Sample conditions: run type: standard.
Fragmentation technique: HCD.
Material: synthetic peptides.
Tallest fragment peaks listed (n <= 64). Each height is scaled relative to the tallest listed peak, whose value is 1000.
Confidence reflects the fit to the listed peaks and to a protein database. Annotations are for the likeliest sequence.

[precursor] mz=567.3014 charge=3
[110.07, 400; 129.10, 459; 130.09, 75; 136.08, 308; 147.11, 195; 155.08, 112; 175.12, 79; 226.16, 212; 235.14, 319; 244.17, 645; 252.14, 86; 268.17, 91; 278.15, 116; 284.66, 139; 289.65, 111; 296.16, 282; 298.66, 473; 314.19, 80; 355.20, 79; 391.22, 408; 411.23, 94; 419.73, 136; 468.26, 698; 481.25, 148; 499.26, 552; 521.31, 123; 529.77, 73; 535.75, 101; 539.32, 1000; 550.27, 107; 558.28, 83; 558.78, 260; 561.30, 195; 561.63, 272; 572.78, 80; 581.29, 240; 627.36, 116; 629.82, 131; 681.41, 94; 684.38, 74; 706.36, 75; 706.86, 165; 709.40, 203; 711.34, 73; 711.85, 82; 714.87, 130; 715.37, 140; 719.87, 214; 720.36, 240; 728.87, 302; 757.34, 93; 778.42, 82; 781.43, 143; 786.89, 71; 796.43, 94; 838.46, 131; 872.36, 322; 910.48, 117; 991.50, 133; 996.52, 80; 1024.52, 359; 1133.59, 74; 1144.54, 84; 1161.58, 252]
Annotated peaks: y5 at 539.32, y2 at 244.17, b5 at 499.26, b6++ at 298.66, y1-H2O at 129.10, immonium H at 110.07, b10 at 1024.52, b14++ at 728.87, int. PPT at 296.16, precursor-NH3+++ at 561.63, b11 at 1161.58, b14-NH3++ at 720.36, b11++ at 581.29, b14-H2O++ at 719.87, y2-H2O at 226.16, b7 at 709.40, y1 at 147.11, precursor-H2O+++ at 561.30, b5-H2O at 481.25, y14-H2O++ M+1 at 715.37, y9 at 991.50, b12++ at 629.82, y14-H2O++ at 714.87, y5-H2O at 521.31, b9 at 910.48, int. PPT-H2O at 278.15, b6-H2O++ at 289.65, b8 at 796.43, a7 at 681.41, b8-H2O at 778.42, b11-NH3++ at 572.78, a10 at 996.52, b7++ at 355.20, y1-NH3 at 130.09, a11 at 1133.59
Plausible peptides: {"PRASSPLSNNHPPTPK": 0.99}
Formula: C73H118N24O23; Monoisotopic mass: 1698.8802 Da; Share of listed intensity explained: 64%; Backbone bonds with an ion: 10 of 15; Measured neutral mass: 1698.882 Da